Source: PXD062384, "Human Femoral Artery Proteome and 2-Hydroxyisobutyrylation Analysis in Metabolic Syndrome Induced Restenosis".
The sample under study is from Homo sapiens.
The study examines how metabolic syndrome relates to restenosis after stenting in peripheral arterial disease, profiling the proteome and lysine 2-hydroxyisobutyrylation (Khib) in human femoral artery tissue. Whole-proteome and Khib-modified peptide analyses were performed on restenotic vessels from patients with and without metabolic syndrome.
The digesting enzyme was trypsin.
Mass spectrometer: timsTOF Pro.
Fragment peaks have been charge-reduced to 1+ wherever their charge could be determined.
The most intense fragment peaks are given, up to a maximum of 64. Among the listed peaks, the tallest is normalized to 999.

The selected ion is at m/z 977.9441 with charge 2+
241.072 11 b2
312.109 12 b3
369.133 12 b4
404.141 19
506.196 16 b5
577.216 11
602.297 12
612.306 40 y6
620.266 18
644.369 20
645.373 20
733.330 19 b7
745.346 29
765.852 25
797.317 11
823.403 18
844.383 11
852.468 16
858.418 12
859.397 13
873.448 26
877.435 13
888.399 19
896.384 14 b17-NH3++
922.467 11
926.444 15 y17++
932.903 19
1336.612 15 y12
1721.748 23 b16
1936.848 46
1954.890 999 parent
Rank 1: CHAGHLNGVYYQGGTYSK
Estimated probability: 90%
Modifications: none
Elemental formula: C86H123N25O26S
Monoisotopic mass: 1953.8792 Da
Matched intensity: 76%
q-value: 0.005
From protein: Fibrinogen gamma chain (FGG, P02679)
Observed mass: 1953.874 Da
Order not fixed by the main ion series: G8-Q12, G13-Y16, S17-K18